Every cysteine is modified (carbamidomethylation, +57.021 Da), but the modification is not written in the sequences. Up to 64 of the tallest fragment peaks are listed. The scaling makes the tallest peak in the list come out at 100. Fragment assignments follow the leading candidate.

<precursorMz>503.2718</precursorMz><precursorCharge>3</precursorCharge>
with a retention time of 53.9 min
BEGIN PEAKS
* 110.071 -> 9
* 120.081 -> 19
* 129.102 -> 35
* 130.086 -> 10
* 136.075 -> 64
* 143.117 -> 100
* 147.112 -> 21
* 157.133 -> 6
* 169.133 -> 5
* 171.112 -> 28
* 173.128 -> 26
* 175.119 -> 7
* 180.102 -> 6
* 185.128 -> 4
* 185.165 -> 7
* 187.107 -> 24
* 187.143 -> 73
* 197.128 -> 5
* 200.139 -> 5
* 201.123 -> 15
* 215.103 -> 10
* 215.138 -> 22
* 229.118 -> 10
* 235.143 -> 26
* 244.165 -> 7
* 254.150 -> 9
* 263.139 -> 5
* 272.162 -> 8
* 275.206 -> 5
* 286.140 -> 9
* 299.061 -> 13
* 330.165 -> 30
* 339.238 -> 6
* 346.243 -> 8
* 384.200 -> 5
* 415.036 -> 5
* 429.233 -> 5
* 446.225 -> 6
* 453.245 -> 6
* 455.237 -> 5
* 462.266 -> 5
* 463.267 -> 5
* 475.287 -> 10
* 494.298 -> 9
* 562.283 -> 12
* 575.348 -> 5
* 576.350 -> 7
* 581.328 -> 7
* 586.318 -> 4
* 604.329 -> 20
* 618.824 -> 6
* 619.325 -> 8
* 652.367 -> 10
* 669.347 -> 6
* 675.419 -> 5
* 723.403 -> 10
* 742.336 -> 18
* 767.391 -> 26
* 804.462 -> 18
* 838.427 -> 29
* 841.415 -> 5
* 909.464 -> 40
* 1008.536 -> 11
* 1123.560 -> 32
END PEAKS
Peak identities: 147.112 (y1) | 275.206 (y2) | 346.243 (y3) | 475.287 (y4) | 604.329 (y5) | 767.391 (y6) | 384.200 (y6++) | 838.427 (y7) | 909.464 (y8) | 455.237 (y8++) | 1008.536 (y9) | 1123.560 (y10) | 562.283 (y10++) | 618.824 (y11++) | 669.347 (y12++) | 171.112 (b2) | 272.162 (b3) | 129.102 (y1-H2O) | 130.086 (y1-NH3) | 586.318 (y5-H2O) | 446.225 (y8-H2O++) | 254.150 (b3-H2O) | 581.328 (b6-H2O) | 652.367 (b7-H2O) | 723.403 (b8-H2O) | 143.117 (a2) | 244.165 (a3) | 187.107 (DV-CO internal) | 187.143 (LT-CO internal) | 197.128 (LT-H2O internal) | 200.139 (AK internal) | 201.123 (ID-CO internal) | 215.103 (DV internal) | 215.138 (LT internal) | 229.118 (ID internal) | 286.140 (DVA internal) | 330.165 (TID internal) | 429.233 (TIDV internal) | 136.075 (immonium Y) | 619.325 (y11++ isotope)
Putative peptide: GLTIDVAAYEEAKK
Chance of being right: 0.99
Chemical formula: C67H110N16O23
Calculated monoisotopic mass: 1506.7930 Da
Precursor error: +0.4 ppm
Cleavages seen: 12 of 13
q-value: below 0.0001
Protein: Alanine--tRNA ligase (A0A7M7QGL2)
Protein's organism: Nasonia vitripennis
Stretches of unproven order: G1-L2

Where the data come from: Sample: Nasonia vitripennis. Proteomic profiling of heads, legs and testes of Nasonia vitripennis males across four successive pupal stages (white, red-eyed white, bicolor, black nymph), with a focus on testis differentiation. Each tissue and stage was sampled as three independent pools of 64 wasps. The proteins had been digested by trypsin. Instrument used: Q Exactive HF.